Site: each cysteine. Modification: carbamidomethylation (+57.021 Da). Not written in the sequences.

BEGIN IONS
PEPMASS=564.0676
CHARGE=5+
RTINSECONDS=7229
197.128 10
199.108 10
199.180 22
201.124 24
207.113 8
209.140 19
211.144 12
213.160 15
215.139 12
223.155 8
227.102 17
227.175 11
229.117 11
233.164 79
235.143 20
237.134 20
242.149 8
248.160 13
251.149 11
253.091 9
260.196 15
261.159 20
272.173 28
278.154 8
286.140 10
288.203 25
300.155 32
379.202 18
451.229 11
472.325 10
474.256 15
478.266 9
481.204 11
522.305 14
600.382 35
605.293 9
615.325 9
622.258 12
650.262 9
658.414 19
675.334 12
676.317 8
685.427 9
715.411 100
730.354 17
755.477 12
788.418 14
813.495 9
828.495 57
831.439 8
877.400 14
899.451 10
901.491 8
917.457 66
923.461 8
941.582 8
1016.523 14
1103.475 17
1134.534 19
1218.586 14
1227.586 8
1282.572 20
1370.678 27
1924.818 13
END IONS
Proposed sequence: FIWDDIHINHDKPEYYDHVTMK (prob. 90%)
Molecular formula: C130H182N32O37S; Theoretical neutral mass: 2815.3064 Da; Backbone bonds with an ion: 8 of 21; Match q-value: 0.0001; Protein match: C2 NT-type domain-containing protein (G4VLA4); Residues: 53-74; Observed mass: 2815.302 Da
Assigned peaks:
* 233.164 = a2
* 261.159 = b2
* 278.154 = y2
* 379.202 = y3
* 478.266 = y4
* 615.325 = y5
* 676.317 = y16+++
* 730.354 = y6
* 1282.572 = y10

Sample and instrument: The sample derives from Schistosoma mansoni. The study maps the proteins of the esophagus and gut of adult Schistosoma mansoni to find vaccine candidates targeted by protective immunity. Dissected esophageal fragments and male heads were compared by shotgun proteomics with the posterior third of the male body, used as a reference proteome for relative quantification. The sample: material: male head; time: adult, 45 days after mouse infection; sex: male. Protein digestion was performed with trypsin.